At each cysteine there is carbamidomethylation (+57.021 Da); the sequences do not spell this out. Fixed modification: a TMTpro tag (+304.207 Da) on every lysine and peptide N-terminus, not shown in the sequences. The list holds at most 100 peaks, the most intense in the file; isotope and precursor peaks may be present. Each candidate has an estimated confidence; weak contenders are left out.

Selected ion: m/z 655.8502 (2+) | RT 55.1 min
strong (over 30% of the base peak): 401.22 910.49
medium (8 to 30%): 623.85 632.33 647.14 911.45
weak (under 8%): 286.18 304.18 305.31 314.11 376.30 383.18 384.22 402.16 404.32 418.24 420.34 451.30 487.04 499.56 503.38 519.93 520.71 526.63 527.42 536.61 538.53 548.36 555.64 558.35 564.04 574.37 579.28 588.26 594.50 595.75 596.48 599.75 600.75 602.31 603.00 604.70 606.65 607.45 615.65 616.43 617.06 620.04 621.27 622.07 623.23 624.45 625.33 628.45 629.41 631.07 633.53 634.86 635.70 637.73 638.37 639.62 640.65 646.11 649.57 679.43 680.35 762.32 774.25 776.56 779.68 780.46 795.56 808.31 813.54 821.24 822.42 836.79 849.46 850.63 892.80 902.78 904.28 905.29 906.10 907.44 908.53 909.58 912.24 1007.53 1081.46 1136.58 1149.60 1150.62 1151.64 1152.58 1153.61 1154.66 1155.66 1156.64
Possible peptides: {"VVEYDPER": 0.99}
Formula: C52[13C]7H92N12[15N]2O19 | Theoretical neutral mass: 1309.6839 Da | Error: +1.5 ppm | Cleavages seen: 6 of 7 | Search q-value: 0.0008 | From protein: H/ACA ribonucleoprotein complex subunit DKC1 (Dkc1, P40615) | Location: 205-212 | Observed mass: 1309.686 Da | Order taken from the database: P6-E7
Fragment assignments: y3-NH3 = 384.22 | y3 = 401.22 | y3+i = 402.16 | b1 = 404.32 | b2 = 503.38 | b3 = 632.33 | b3+i = 633.53 | parent-H2O^2 = 647.14 | y5 = 679.43 | y5+i = 680.35 | b4 = 795.56 | y7 = 907.44 | y7+i = 908.53 | b5 = 910.49 | b5+i = 911.45 | b7 = 1136.58

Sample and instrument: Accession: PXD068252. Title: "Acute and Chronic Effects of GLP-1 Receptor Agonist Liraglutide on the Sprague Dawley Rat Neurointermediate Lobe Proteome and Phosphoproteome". The specimen is from Rattus norvegicus. Sample details: material: neurointermediate lobe of pituitary; strain: Sprague Dawley; fraction: 10. Protease used: trypsin. Instrument: Orbitrap Fusion Lumos, CID. Fragment masses are of low resolution, good to about 0.5 m/z.